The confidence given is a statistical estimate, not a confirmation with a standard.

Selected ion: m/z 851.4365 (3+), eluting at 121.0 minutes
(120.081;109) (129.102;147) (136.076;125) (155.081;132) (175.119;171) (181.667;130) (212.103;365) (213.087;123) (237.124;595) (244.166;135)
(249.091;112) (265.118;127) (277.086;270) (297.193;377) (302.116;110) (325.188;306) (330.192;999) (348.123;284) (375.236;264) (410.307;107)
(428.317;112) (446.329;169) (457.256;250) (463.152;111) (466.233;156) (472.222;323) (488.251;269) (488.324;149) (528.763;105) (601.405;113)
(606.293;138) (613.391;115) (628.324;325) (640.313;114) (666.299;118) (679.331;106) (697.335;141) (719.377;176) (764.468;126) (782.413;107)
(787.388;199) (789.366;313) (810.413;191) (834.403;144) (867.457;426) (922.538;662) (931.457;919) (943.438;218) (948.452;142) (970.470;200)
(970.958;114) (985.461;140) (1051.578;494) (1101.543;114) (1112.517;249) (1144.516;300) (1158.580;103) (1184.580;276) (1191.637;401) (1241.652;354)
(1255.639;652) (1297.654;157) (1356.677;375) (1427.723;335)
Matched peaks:
mz,ion
244.166,y2 +PK
606.293,y5 +SQM(+15.99)
719.377,y6 +L
834.403,y7 +D
931.457,y8 +P
466.233,y8²⁺
1158.580,y11 +GGL
1255.639,y12 +P
628.324,y12²⁺
488.251,b5
789.366,b8 +PGM(+15.99)
943.438,b10 +PG
1184.580,b13 +LAG
1297.654,b14 +L
129.102,y1-H2O
867.457,y8-CH4SO
1191.637,y12-CH4SO
212.103,int(PGG)
302.116,int(PGM(+15.99))
325.188,int(GLPG)
120.081,imm. F
Proposed peptides:
* SPFGVPGM(+15.99)PGLAGLPGGLPDLSQM(+15.99)PK	very likely
Mass error: +2.4 ppm; Explained intensity: 37%; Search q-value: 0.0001; Protein match: Signal recognition particle protein (ffh, P9WGD7); Protein's organism: Mycobacterium tuberculosis; Measured neutral mass: 2551.288 Da; Residues the ladder does not order: S1-V5, P6-M8, P9-G10, L11-G13, G16-L18, S22-M24, P25-K26

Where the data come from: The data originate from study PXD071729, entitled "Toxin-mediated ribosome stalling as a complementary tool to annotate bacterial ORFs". Organism of origin: Mycobacterium tuberculosis H37Rv. The peptides come from proteins digested with trypsin. Source instrument: Orbitrap Eclipse.